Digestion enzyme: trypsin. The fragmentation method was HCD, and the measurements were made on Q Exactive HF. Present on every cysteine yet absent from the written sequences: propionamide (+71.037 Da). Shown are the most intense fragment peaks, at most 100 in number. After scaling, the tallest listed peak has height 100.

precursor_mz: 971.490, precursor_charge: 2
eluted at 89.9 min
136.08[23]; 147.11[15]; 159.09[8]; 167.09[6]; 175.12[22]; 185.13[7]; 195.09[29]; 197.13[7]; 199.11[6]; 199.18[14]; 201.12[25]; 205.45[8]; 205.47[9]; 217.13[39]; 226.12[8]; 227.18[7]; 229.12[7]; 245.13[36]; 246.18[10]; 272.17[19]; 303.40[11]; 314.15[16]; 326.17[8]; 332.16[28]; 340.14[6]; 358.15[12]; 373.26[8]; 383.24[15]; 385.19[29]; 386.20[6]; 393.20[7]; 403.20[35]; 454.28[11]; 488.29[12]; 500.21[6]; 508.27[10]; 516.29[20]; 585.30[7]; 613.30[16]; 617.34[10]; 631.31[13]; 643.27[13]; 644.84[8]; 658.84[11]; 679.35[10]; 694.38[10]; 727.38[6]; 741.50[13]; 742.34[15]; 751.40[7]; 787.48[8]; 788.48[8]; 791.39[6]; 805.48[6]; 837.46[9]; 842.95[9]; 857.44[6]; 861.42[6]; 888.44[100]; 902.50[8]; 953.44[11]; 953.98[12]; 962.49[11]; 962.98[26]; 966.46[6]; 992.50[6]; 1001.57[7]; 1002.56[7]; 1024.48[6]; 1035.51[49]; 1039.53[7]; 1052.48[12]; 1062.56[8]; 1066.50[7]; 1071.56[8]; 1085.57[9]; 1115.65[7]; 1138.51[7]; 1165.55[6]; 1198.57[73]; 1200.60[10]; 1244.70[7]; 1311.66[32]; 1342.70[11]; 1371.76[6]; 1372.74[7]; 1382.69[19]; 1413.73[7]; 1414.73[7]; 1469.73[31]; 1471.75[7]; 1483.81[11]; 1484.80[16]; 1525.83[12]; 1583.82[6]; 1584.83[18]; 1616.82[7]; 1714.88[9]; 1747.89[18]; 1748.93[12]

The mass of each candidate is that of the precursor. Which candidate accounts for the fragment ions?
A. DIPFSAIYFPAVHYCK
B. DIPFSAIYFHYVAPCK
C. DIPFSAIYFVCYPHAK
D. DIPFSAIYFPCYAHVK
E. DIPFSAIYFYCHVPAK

D; DIPFSAIYFPCYAHVK. Totals of matched b and y ions: 13 for A, 12 for B, 12 for C, 17 for D and 12 for E.

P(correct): 99%
Fragment ions: 888.44 is y7 | 1198.57 is y9 | 1035.51 is y8 | 403.20 is internal PFSA | 1311.66 is y10 | 1469.73 is y12 | 332.16 is internal PFS | 962.98 is p-NH3 2+ | 201.12 is a2 | 136.08 is Y immonium | 516.29 is internal PFSAI | 1382.69 is y11 | 613.30 is b6-H2O | 314.15 is internal PFS-H2O | 383.24 is y3 | 147.11 is y1 | 742.34 is internal PCYAHV | 631.31 is b6 | 643.27 is internal PCYAH | 454.28 is y4 | 246.18 is y2 | 617.34 is y5 | 679.35 is internal PFSAIY | 326.17 is b3 | 1616.82 is y13 | 229.12 is b2 | 791.39 is y6 | 857.44 is y14 2+